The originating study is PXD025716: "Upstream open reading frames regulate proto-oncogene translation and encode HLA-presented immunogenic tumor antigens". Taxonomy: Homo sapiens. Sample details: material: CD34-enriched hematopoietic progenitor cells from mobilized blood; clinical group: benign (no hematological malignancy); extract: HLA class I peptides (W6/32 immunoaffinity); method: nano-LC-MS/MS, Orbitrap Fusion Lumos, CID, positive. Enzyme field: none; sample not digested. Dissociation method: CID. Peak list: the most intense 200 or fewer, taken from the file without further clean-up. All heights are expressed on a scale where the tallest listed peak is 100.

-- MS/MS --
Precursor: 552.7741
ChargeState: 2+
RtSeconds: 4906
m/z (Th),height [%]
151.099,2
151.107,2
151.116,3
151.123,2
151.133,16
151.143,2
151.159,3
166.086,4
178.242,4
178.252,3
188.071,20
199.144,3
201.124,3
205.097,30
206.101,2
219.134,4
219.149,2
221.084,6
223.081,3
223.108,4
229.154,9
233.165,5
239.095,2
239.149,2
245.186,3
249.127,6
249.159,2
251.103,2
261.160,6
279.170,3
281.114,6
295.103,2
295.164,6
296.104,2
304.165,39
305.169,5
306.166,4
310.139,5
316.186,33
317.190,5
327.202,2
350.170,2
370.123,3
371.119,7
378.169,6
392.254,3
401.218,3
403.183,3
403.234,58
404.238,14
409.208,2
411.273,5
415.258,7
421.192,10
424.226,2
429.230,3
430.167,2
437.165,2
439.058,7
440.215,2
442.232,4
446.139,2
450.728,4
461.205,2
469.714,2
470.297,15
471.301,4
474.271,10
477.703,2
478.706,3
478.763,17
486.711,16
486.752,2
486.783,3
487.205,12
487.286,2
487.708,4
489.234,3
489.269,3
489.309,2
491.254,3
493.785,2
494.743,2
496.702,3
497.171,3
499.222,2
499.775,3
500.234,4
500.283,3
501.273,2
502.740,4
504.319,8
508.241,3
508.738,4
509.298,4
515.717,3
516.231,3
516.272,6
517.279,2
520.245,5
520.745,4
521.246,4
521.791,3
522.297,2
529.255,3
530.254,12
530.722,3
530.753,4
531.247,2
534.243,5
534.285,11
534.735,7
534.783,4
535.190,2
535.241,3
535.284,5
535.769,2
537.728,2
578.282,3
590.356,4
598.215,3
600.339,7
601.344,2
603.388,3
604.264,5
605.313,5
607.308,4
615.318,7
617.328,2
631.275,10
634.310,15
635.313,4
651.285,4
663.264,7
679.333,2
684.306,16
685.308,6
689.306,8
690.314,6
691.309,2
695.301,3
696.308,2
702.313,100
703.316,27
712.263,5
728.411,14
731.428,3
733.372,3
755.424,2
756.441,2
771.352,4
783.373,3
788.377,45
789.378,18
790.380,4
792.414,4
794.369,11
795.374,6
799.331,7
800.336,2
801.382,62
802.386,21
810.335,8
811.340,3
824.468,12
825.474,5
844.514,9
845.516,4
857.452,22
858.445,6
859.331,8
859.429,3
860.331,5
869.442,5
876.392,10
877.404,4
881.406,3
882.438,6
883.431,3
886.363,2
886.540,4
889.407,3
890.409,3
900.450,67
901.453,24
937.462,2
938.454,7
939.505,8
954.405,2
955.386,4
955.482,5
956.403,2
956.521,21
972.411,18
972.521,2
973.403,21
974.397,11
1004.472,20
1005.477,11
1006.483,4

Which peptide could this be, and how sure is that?
EEIQMAVVW, firm

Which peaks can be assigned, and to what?
- 205.097: y(1)
- 206.101: y(1) isotope
- 304.165: y(2)
- 305.169: y(2) isotope
- 403.234: y(3)
- 404.238: y(3) isotope
- 474.271: y(4)
- 500.234: b(4)
- 605.313: y(5)
- 631.275: b(5)
- 684.306: b(6)-H2O
- 685.308: b(6)-H2O isotope
- 702.313: b(6)
- 703.316: b(6) isotope
- 733.372: y(6)
- 783.373: b(7)-H2O
- 801.382: b(7)
- 802.386: b(7) isotope
- 882.438: b(8)-H2O
- 900.450: b(8)
- 901.453: b(8) isotope